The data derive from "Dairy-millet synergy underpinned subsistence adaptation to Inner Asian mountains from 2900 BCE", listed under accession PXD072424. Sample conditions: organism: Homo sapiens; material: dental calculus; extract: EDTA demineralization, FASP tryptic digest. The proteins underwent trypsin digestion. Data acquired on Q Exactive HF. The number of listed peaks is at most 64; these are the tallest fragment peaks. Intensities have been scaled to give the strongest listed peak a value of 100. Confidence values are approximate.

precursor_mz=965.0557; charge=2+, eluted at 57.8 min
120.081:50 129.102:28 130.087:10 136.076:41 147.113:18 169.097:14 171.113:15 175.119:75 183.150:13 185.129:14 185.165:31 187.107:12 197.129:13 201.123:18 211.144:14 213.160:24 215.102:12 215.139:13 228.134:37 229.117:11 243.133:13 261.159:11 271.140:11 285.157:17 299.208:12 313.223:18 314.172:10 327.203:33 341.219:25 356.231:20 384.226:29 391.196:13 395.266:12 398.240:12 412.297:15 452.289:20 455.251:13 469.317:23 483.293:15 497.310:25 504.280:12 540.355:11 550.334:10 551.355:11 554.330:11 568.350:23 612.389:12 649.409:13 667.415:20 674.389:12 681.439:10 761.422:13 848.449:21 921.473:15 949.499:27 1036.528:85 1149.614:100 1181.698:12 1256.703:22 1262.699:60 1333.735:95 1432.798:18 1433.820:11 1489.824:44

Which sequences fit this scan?
VLGGLGVAILSTSSGLLTDR (high)

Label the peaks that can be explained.
y1	175.119
y3	391.196
y4	504.280
y6	674.389
y7	761.422
y8	848.449
y9	949.499
y10	1036.528
y11	1149.614
y12	1262.699
y13	1333.735
y14	1432.798
y15	1489.824
b2	213.160
b4	327.203
b6	497.310
b8	667.415
b8-H2O	649.409
a2	185.165
a4	299.208
a6	469.317
int. LG	171.113
int. AI	185.129
int. LT-H2O	197.129
int. LS	201.123
int. LT	215.139
int. LGG	228.134
int. GGLG	285.157
int. LGGL	341.219

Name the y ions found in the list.
y1, y3, y4, y6, y7, y8, y9, y10, y11, y12, y13, y14 and y15.